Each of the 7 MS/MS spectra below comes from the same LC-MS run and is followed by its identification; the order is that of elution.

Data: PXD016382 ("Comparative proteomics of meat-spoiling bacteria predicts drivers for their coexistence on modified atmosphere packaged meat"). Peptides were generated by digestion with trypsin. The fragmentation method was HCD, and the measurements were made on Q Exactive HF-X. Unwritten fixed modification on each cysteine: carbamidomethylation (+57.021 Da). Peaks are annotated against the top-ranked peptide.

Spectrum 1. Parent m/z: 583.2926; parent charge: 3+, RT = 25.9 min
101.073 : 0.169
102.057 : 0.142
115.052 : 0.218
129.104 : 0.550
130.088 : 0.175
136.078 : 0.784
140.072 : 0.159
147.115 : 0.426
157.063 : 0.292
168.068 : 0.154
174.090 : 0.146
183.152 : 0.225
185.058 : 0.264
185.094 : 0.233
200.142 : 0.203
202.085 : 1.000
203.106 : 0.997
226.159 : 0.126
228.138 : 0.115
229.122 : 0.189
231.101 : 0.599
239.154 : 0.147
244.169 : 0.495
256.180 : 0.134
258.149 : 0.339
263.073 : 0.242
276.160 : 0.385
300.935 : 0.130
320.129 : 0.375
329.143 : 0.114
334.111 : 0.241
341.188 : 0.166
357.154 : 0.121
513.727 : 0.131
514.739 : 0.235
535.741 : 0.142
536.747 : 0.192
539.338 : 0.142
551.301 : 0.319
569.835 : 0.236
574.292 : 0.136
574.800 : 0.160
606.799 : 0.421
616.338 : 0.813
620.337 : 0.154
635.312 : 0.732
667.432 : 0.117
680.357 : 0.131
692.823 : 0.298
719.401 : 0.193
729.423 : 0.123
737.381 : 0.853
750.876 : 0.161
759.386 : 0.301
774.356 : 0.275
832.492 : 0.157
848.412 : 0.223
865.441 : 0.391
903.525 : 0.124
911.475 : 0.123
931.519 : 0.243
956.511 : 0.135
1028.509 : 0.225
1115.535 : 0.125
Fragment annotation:
| m/z | ion |
|---|---|
| 147.115 | y1+ +K |
| 276.160 | y2+ +E |
| 616.338 | y5+ +PKD |
| 729.423 | y6+ +L |
| 931.519 | y8+ +TT |
| 759.386 | y13++ |
| 231.101 | b2+ +TE |
| 129.104 | y1-H2O+ |
| 130.088 | y1-NH3+ |
| 258.149 | y2-H2O+ |
| 750.876 | y13-NH3++ |
| 203.106 | a2+ |
| 341.188 | int(PKD) |
| 357.154 | int(NNQ) |
| 101.073 | imm. Q |
| 102.057 | imm. E |
Proposed sequence: TENNQTETTLPKDEK
Estimated confidence: 0.90
Theoretical neutral mass: 1746.8272 Da
Probably mixed in: SNYDGPSYQGGQNHPK (3+), giving b2+ 202.085, y2+ 244.169, y6+ 680.357, y7+ 737.381, y8+ 865.441, y9+ 1028.509, y10+ 1115.535

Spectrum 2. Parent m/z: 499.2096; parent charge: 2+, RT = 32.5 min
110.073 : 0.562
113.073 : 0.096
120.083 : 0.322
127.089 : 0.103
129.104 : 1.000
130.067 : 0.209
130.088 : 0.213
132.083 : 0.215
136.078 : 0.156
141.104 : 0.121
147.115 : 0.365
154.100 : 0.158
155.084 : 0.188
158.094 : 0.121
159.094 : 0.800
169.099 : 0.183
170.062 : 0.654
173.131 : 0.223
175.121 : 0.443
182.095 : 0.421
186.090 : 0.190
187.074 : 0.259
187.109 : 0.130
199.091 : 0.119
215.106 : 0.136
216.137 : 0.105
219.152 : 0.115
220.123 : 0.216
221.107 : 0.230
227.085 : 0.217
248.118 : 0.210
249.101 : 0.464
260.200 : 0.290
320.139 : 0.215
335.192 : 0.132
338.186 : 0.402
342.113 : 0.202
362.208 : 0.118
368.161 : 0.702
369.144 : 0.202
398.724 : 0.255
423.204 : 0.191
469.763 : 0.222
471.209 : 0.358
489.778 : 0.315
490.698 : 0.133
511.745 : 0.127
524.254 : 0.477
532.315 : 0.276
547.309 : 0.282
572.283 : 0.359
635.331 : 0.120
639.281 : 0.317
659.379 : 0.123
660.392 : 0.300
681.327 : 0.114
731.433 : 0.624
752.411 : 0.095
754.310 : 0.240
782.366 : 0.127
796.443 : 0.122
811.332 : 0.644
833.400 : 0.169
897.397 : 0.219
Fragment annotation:
| m/z | ion |
|---|---|
| 175.121 | y1+ +R |
| 338.186 | y2+ +Y |
| 524.254 | y4+ +GE |
| 639.281 | y5+ +D |
| 754.310 | y6+ +D |
| 811.332 | y7+ +G |
| 158.094 | y1-NH3+ |
| 369.144 | y6-NH3++ |
| 490.698 | p-NH3++ |
| 136.078 | imm. Y |
| 159.094 | imm. W |
Proposed sequence: WGDDGEYR
Estimated confidence: 0.99
Theoretical neutral mass: 996.3937 Da

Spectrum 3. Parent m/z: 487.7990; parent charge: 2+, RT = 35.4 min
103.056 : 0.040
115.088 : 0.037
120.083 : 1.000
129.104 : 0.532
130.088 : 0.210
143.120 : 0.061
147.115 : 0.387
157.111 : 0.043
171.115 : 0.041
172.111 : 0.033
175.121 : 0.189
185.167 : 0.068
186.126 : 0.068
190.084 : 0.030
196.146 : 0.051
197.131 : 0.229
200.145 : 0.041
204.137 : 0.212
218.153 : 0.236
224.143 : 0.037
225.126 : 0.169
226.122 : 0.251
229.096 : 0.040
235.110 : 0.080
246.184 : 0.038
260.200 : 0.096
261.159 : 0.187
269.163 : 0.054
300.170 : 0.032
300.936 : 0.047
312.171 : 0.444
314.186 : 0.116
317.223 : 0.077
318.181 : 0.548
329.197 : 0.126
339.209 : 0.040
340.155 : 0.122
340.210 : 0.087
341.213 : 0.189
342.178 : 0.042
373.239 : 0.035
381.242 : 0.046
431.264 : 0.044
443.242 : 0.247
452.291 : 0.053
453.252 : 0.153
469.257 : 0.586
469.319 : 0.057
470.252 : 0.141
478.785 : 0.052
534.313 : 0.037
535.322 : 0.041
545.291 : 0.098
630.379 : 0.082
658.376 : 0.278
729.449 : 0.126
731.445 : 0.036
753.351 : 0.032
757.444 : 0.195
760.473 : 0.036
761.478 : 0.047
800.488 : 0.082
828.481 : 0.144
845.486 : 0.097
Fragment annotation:
| m/z | ion |
|---|---|
| 147.115 | y1+ +K |
| 218.153 | y2+ +A |
| 317.223 | y3+ +V |
| 545.291 | b5+ |
| 658.376 | b6+ +I |
| 757.444 | b7+ +V |
| 828.481 | b8+ +A |
| 129.104 | y1-H2O+ |
| 130.088 | y1-NH3+ |
| 373.239 | a3+ |
| 630.379 | a6+ |
| 729.449 | a7+ |
| 800.488 | a8+ |
| 120.083 | imm. F |
Proposed sequence: RFPGSIVAK
Estimated confidence: 0.99
Theoretical neutral mass: 973.5709 Da

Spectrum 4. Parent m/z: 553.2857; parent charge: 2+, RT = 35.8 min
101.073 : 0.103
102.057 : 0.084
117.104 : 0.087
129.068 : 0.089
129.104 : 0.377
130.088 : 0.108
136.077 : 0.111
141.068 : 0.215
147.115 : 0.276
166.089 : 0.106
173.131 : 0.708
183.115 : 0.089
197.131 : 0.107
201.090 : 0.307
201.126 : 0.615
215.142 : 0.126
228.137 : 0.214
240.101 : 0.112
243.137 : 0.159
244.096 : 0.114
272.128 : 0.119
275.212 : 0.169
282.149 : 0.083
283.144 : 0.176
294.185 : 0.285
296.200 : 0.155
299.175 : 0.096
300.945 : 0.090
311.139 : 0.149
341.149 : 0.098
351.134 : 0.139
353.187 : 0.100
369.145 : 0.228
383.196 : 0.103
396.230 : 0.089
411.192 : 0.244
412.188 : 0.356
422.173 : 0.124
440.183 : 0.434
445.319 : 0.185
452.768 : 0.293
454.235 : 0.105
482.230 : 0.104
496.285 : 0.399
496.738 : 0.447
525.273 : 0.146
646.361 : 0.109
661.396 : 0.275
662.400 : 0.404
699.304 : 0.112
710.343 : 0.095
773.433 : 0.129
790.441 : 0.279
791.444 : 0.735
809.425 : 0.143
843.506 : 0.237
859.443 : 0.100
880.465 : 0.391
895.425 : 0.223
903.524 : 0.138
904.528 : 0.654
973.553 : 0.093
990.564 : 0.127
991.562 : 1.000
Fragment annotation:
| m/z | ion |
|---|---|
| 147.115 | y1+ +K |
| 294.185 | y2+ +F |
| 710.343 | y6+ |
| 895.425 | y8+ +GQ |
| 396.230 | b4+ |
| 129.104 | y1-H2O+ |
| 130.088 | y1-NH3+ |
| 411.192 | y7-NH3++ |
| 101.073 | imm. Q |
| 102.057 | imm. E |
Proposed sequence: LPGQTEADFK
Estimated confidence: 0.90
Theoretical neutral mass: 1104.5451 Da

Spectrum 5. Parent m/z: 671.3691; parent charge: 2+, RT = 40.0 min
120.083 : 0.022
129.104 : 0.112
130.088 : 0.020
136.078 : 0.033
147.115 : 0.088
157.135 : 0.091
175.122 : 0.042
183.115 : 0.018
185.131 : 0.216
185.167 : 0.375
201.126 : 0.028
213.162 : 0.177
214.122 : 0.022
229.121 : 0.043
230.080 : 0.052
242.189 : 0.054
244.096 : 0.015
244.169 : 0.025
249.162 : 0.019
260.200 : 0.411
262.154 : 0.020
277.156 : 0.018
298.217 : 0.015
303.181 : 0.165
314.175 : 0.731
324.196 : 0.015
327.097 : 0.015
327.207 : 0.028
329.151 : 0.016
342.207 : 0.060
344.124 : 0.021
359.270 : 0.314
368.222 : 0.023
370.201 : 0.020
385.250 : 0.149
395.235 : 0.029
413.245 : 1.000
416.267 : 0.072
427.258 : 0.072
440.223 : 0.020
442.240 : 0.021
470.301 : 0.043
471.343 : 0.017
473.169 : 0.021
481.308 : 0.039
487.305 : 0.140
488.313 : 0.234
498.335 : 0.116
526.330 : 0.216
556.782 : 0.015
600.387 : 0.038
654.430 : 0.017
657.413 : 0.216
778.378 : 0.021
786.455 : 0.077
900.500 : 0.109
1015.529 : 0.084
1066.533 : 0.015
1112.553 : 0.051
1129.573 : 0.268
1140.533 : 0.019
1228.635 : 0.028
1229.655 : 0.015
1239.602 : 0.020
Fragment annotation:
| m/z | ion |
|---|---|
| 175.122 | y1+ +R |
| 303.181 | y3+ +GA |
| 416.267 | y4+ +I |
| 487.305 | y5+ +A |
| 600.387 | y6+ +L |
| 657.413 | y7+ +G |
| 786.455 | y8+ +E |
| 900.500 | y9+ +N |
| 1015.529 | y10+ +D |
| 1129.573 | y11+ +N |
| 1228.635 | y12+ +V |
| 213.162 | b2+ +IV |
| 327.207 | b3+ +N |
| 442.240 | y9-NH3++ |
| 1112.553 | y11-NH3+ |
| 556.782 | y11-NH3++ |
| 185.167 | a2+ |
| 298.217 | int(LAI) |
| 329.151 | int(VND) |
| 344.124 | int(NDN) |
| 473.169 | int(NDNE) |
Proposed sequence: IVNDNEGLAIGAR
Estimated confidence: 0.99
Theoretical neutral mass: 1340.7048 Da

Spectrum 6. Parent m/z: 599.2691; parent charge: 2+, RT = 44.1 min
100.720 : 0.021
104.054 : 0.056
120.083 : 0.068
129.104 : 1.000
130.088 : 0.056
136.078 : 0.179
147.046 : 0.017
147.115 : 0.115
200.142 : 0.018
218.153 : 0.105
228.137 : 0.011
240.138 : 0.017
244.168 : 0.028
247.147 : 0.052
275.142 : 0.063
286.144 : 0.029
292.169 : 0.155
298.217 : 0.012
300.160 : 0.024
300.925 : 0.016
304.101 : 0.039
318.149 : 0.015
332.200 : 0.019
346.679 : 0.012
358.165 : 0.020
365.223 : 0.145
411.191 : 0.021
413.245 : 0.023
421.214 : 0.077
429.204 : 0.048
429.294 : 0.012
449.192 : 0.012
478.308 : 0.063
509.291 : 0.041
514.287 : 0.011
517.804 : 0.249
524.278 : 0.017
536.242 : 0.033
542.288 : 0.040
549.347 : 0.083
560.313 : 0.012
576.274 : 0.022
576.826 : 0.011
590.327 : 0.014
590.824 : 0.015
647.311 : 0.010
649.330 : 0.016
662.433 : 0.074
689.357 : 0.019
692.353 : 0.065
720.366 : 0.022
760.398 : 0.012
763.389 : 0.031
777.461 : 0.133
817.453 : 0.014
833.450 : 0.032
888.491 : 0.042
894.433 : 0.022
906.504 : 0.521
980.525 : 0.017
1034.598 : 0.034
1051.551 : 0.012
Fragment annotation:
| m/z | ion |
|---|---|
| 147.115 | y1+ +K |
| 244.168 | y2+ +P |
| 692.353 | y6+ |
| 346.679 | y6++ |
| 763.389 | y7+ +A |
| 894.433 | y8+ +M |
| 304.101 | b3+ +DGM |
| 129.104 | y1-H2O+ |
| 130.088 | y1-NH3+ |
| 104.054 | imm. M |
| 136.078 | imm. Y |
Proposed sequence: DGMMAPGYMPK
Estimated confidence: 0.90
Theoretical neutral mass: 1196.5028 Da
Probably mixed in: YKEDIALFAK (2+), giving y2+ 218.153, b2+ 292.169, y3+ 365.223, b3+ 421.214, y4+ 478.308, b4+ 536.242, y5+ 549.347, b5+ 649.330, y6+ 662.433, b6+ 720.366, y7+ 777.461, b7+ 833.450, y8+ 906.504, b8+ 980.525, y9+ 1034.598

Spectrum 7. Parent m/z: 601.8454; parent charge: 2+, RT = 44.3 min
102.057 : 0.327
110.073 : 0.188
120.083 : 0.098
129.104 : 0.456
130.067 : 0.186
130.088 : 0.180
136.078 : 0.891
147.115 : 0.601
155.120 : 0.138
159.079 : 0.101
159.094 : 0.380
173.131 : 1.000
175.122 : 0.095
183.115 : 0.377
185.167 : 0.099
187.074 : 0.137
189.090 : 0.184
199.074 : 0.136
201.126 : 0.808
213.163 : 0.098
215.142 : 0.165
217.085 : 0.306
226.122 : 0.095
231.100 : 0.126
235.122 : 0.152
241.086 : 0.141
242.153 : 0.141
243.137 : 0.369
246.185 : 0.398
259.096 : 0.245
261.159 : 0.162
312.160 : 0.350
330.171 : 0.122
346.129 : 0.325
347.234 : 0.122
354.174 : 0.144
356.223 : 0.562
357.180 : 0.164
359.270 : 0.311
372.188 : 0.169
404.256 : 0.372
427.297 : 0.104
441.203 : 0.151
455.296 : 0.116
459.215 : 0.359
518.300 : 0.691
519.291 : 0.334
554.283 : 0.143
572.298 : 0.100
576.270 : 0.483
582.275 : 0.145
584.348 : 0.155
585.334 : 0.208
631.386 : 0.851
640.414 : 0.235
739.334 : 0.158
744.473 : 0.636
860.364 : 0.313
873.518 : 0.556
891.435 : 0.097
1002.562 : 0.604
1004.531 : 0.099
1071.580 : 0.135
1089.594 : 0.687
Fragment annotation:
| m/z | ion |
|---|---|
| 147.115 | y1+ +K |
| 246.185 | y2+ +V |
| 347.234 | y3+ +T |
| 404.256 | y4+ +G |
| 518.300 | y5+ +N |
| 631.386 | y6+ +L |
| 744.473 | y7+ +L |
| 873.518 | y8+ +E |
| 1002.562 | y9+ +E |
| 1089.594 | y10+ +S |
| 201.126 | b2+ +LS |
| 330.171 | b3+ +E |
| 459.215 | b4+ +E |
| 572.298 | b5+ +L |
| 129.104 | y1-H2O+ |
| 130.088 | y1-NH3+ |
| 1071.580 | y10-H2O+ |
| 183.115 | b2-H2O+ |
| 312.160 | b3-H2O+ |
| 441.203 | b4-H2O+ |
| 173.131 | a2+ |
| 159.079 | int(GT) |
| 189.090 | int(SE-CO) |
| 199.074 | int(SE-H2O) |
| 215.142 | int(EL-CO) |
| 217.085 | int(SE) |
| 231.100 | int(EE-CO) |
| 241.086 | int(EE-H2O) |
| 243.137 | int(EL) |
| 259.096 | int(EE) |
| 346.129 | int(SEE) |
| 356.223 | int(ELL) |
| 102.057 | imm. E |
Proposed sequence: LSEELLNGTVK
Estimated confidence: 0.99
Theoretical neutral mass: 1201.6554 Da